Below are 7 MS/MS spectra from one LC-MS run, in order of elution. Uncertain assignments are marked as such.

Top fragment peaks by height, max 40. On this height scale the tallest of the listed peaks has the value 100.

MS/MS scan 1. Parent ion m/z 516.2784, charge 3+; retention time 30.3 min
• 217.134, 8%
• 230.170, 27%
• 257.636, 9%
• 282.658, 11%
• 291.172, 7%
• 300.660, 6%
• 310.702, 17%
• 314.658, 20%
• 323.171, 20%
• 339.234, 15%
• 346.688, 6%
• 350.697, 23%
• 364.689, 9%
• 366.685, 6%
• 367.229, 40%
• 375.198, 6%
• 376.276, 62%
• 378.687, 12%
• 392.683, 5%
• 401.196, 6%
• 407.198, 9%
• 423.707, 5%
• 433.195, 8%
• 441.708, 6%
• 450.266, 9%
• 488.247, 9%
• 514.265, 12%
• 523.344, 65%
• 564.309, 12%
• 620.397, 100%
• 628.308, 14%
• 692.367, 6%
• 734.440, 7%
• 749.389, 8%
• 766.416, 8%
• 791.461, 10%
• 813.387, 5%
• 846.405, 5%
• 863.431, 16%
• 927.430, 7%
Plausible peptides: {"(tmt)-HM(ox)NQGNPFK(tmt)": "high"}
Formula: C62[13C]8H109N17[15N]2O18S
Theoretical neutral mass: 1545.8128 Da
Backbone bonds with an ion: 8 of 8
Protein: Glycine N-acyltransferase-like protein (Gm4952, Q5FW57)
Taxon: Mus musculus
Specificity: one end was not made by the enzyme
Stretches of unproven order: none
Fragment matches: cleaved tag (230.17) | b2 2+ (257.64) | y3 2+ (310.70) | b3 2+ (314.66) | a1 (339.23) | b1 (367.23) | y1 (376.28) | b4 2+ (378.69) | b5 2+ (407.20) | b2-CH4SO (450.27) | b2 (514.27) | y2 (523.34) | b3-CH4SO (564.31) | y3 (620.40) | b3 (628.31) | b4-CH4SO (692.37) | y4 (734.44) | b5-CH4SO (749.39) | y5 (791.46) | b5 (813.39) | b6-CH4SO (863.43) | b6 (927.43)

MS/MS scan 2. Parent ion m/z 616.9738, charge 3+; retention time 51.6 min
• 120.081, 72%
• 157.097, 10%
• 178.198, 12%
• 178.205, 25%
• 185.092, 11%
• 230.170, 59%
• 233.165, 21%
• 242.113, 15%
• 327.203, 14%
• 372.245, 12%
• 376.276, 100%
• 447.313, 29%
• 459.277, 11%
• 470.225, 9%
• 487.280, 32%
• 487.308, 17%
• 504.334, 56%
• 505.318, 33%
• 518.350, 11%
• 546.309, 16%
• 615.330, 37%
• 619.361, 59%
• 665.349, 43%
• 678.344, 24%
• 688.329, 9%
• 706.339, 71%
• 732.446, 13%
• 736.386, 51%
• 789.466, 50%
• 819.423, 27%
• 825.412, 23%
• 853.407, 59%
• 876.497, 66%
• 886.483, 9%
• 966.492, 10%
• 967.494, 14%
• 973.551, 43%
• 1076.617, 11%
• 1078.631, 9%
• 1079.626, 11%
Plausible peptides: {"(tmt)-AASSC(cam)FLM(ox)AC(cam)EK(tmt)": "high"}
Formula: C72[13C]8H131N17[15N]2O24S3
Theoretical neutral mass: 1847.8986 Da
Backbone bonds with an ion: 10 of 11
Protein: Cytochrome c oxidase assembly factor 7 (Coa7, Q921H9)
Taxon: Mus musculus
Stretches of unproven order: A1-A2
Fragment matches: Imm-F (120.08) | cleaved tag (230.17) | b2 (372.25) | y1 (376.28) | b3 (459.28) | y2-H2O (487.31) | y2 (505.32) | b4 (546.31) | y3 (665.35) | a5 (678.34) | b5-H2O (688.33) | b5 (706.34) | y4 (736.39) | y5-CH4SO (819.42) | a6 (825.41) | b6 (853.41) | b7 (966.49)

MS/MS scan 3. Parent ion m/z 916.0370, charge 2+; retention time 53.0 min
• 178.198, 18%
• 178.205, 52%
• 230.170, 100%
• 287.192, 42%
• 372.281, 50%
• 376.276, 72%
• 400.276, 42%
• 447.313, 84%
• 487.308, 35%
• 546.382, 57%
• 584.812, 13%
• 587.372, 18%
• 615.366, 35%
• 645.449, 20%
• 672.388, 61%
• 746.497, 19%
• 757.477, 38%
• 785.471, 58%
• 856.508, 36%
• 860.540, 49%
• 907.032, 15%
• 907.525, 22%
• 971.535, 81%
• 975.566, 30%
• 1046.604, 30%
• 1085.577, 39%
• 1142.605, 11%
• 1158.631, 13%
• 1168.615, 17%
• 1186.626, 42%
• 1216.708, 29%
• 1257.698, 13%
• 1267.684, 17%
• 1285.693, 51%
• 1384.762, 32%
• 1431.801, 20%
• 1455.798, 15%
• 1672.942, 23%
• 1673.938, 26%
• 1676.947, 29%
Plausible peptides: {"(tmt)-GISQGLADNTVVAK(tmt)": "high"}
Formula: C74[13C]8H141N19[15N]2O25
Theoretical neutral mass: 1830.0617 Da
Backbone bonds with an ion: 13 of 13
Protein: Threonine--tRNA ligase 1, cytoplasmic (Tars1, Q9D0R2)
Taxon: Mus musculus
Specificity: one end was not made by the enzyme
Stretches of unproven order: none
Fragment matches: cleaved tag (230.17) | b1 (287.19) | a2 (372.28) | y1 (376.28) | b2 (400.28) | y2 (447.31) | b3 (487.31) | y3 (546.38) | a4 (587.37) | b4 (615.37) | y4 (645.45) | b5 (672.39) | y5 (746.50) | a6 (757.48) | b6 (785.47) | b7 (856.51) | y6 (860.54) | precursor-H2O 2+ (907.03) | precursor-NH3 2+ (907.53) | b8 (971.54) | y7 (975.57) | y8 (1046.60) | b9 (1085.58) | a10 (1158.63) | b10-H2O (1168.62) | b10 (1186.63) | y10 (1216.71) | a11 (1257.70) | b11-H2O (1267.68) | b11 (1285.69) | b12 (1384.76) | y12 (1431.80) | b13 (1455.80)

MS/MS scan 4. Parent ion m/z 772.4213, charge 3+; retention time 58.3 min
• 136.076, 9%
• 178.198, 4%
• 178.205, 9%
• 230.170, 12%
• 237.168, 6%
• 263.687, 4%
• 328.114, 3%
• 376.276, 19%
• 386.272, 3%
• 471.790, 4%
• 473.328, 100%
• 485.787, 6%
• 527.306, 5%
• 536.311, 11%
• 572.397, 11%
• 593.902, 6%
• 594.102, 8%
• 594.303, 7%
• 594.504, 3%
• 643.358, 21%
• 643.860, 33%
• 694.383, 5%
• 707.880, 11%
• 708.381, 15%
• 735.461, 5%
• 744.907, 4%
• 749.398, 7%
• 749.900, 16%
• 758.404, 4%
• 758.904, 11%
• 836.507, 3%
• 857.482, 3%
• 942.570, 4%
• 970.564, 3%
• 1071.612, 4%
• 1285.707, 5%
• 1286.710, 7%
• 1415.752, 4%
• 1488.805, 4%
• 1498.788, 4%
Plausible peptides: {"(tmt)-N(deam)NLFTSSAGHRAAEGVPK(tmt)": "very low", "(tmt)-NN(deam)LFTSSAGHRAAEGVPK(tmt)": "very low"}
Fragment matches, assuming the first: cleaved tag (230.17) | y2 2+ (237.17) | y1 (376.28) | y2 (473.33) | y3 (572.40)

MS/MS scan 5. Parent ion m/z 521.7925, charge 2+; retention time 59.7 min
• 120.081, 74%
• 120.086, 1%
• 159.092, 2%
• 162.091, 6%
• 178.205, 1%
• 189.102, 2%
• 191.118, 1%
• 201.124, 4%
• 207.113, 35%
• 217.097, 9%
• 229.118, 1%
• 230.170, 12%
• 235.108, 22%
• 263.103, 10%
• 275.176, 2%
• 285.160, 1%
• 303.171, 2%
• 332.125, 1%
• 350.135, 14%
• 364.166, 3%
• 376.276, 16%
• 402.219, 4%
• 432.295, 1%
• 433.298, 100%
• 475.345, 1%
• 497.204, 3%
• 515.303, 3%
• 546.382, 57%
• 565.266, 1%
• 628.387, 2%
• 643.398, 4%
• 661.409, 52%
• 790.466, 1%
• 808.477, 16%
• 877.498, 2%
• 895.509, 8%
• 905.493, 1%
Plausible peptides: {"FSFDLGK(tmt)": "high"}
Formula: C47[13C]4H76N9[15N]O13
Theoretical neutral mass: 1041.5698 Da
Backbone bonds with an ion: 6 of 6
Protein: Peptidyl-prolyl cis-trans isomerase FKBP4 (Fkbp4, P30416)
Taxon: Mus musculus
Stretches of unproven order: none
Fragment matches: Imm-F (120.08) | internal-DL-CO (201.12) | a2 (207.11) | b2-H2O (217.10) | internal-DL (229.12) | cleaved tag (230.17) | b2 (235.11) | internal-FD (263.10) | internal-SFD-H2O (332.13) | internal-SFD (350.14) | b3-H2O (364.17) | y1 (376.28) | y2 (433.30) | b4 (497.20) | y3 (546.38) | y4-H2O (643.40) | y4 (661.41) | y5-H2O (790.47) | y5 (808.48) | y6-H2O (877.50) | y6 (895.51)

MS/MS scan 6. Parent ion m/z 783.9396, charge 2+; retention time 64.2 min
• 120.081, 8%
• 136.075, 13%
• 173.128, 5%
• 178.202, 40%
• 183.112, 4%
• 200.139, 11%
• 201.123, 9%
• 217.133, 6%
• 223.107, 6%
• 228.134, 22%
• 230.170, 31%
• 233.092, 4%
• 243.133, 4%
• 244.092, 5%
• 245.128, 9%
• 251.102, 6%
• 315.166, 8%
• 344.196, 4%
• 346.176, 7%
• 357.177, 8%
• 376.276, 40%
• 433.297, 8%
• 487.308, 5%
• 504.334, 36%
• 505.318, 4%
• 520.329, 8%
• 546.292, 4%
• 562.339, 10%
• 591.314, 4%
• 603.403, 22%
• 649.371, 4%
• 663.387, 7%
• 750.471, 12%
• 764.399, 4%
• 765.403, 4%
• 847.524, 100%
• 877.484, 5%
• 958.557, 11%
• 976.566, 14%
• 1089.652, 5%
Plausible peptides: {"YSINLEPFVQK(tmt)": "high"}
Formula: C71[13C]4H116N15[15N]O20
Theoretical neutral mass: 1565.8656 Da
Backbone bonds with an ion: 8 of 10
Protein: Lactosylceramide alpha-2,3-sialyltransferase (St3gal5, O88829)
Taxon: Mus musculus
Stretches of unproven order: Y1-S2, I3-N4
Fragment matches: Imm-F (120.08) | Imm-Y (136.08) | internal-SI-CO (173.13) | internal-SI-H2O (183.11) | internal-IN-CO (200.14) | internal-SI (201.12) | internal-PF-CO (217.13) | a2 (223.11) | internal-IN (228.13) | cleaved tag (230.17) | b2-H2O (233.09) | internal-LE (243.13) | internal-PF (245.13) | b2 (251.10) | internal-SIN (315.17) | internal-PFV (344.20) | b3-H2O (346.18) | internal-NLE (357.18) | y1 (376.28) | y2-NH3 (487.31) | y2 (504.33) | b5 (591.31) | y3 (603.40) | y4 (750.47) | y5 (847.52) | y6-H2O (958.56) | y6 (976.57) | y7 (1089.65)

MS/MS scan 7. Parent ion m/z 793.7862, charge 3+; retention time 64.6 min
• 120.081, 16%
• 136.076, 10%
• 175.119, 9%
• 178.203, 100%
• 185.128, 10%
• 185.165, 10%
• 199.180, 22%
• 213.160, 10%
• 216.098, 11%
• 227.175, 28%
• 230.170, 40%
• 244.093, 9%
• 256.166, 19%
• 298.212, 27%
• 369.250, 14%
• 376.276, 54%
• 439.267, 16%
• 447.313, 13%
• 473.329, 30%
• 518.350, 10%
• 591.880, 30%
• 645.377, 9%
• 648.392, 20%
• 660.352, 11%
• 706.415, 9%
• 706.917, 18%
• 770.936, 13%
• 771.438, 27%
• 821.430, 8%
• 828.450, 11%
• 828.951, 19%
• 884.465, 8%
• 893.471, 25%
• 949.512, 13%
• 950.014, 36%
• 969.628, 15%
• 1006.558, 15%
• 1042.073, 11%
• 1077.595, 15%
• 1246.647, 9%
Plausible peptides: {"VIVIGIGNSGGDLAVEISHTAK(tmt)": "low"}
Fragment matches: a2 (185.17) | b2 (213.16) | cleaved tag (230.17) | y1 (376.28) | y2 (447.31) | y16-NH3 2+ (884.47) | y17 2+ (949.51)

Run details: Derived from Mus musculus. Peptides were produced with trypsin as the protease. Precursors were fragmented using HCD; instrument: Orbitrap Fusion Lumos.